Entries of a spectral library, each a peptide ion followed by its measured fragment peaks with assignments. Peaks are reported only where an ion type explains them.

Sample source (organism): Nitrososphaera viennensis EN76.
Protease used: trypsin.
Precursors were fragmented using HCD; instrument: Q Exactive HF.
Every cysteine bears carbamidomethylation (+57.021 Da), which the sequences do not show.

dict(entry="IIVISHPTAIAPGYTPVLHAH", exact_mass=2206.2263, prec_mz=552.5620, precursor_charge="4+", ions=[(136.08,79,"Y immonium"),(155.08,24,"int PG"),(156.08,18,"y1"),(199.18,100,"a2"),(227.11,12,"y2"),(227.17,35,"b2"),(318.14,10,"int PGY"),(322.19,10,"int LHA"),(337.19,45,"y6 2+"),(364.17,17,"y3"),(419.19,11,"int PGYT"),(447.27,10,"int PVLH"),(477.26,19,"y4"),(518.31,17,"int PVLHA"),(537.28,11,"y10-H2O 2+"),(546.28,24,"y10 2+"),(673.38,79,"y6"),(774.42,16,"y7"),(932.55,14,"b9"),(994.51,10,"y9"),(1045.64,10,"b10"),(1091.56,15,"y10"),(1116.67,20,"b11")])
Probability correct: 0.99

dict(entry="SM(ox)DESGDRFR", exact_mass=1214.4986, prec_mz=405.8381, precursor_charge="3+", ions=[(171.08,14,"b2-CH4SO"),(175.12,13,"y1"),(235.07,6,"b2"),(239.65,23,"y3 2+"),(322.19,4,"y2"),(325.67,6,"y5 2+"),(369.19,29,"y6 2+"),(384.51,59,"precursor-CH4SO 3+"),(424.70,8,"y7-H2O 2+"),(433.71,35,"y7 2+"),(482.22,5,"y8-H2O 2+"),(482.71,5,"y8-NH3 2+"),(491.22,100,"y8 2+"),(532.74,12,"y9-CH4SO 2+"),(564.74,8,"y9 2+"),(633.31,5,"y5-NH3"),(720.34,10,"y6-NH3")])
Probability correct: 0.99

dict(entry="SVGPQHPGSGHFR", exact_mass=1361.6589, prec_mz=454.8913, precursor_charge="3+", ions=[(127.09,8,"int GP-CO"),(155.08,4,"int GP"),(159.11,100,"a2"),(175.12,5,"y1"),(187.11,17,"b2"),(379.19,9,"y7 2+"),(392.86,7,"y11 3+"),(420.20,10,"int GPQH"),(438.71,5,"y8-H2O 2+"),(447.72,9,"y8 2+"),(560.27,5,"y10 2+"),(588.78,47,"y11 2+"),(660.32,6,"y6"),(757.37,67,"y7"),(894.43,10,"y8")])
Probability correct: 0.99

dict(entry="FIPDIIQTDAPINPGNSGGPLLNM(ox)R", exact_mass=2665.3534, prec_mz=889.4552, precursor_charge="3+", ions=[(120.08,26,"F immonium"),(155.08,15,"int PG"),(213.09,35,"int PD"),(233.16,50,"a2"),(261.16,17,"b2"),(269.12,28,"int NPG"),(325.19,46,"int PIN"),(326.17,48,"int IPD"),(380.21,15,"y6 2+"),(436.20,31,"y3"),(439.25,23,"int IPDI"),(549.28,19,"y4"),(567.31,19,"int PDIIQ"),(582.81,16,"y12-CH4SO 2+"),(583.31,19,"y12-CH4SO 2+ isotope"),(586.32,15,"b5"),(606.30,19,"y12-NH3 2+"),(606.80,20,"y12-NH3 2+ isotope"),(614.81,91,"y12 2+"),(615.31,100,"y12 2+ isotope"),(759.42,24,"y6"),(809.46,25,"y8-CH4SO"),(816.44,21,"y7"),(873.46,41,"y8"),(896.49,19,"y9-CH4SO"),(960.49,29,"y9"),(1074.53,20,"y10"),(1114.58,26,"b10"),(1115.58,28,"b10 isotope"),(1131.55,15,"y11"),(1164.61,32,"y12-CH4SO"),(1228.61,47,"y12"),(1229.61,51,"y12 isotope")])
Probability correct: 0.99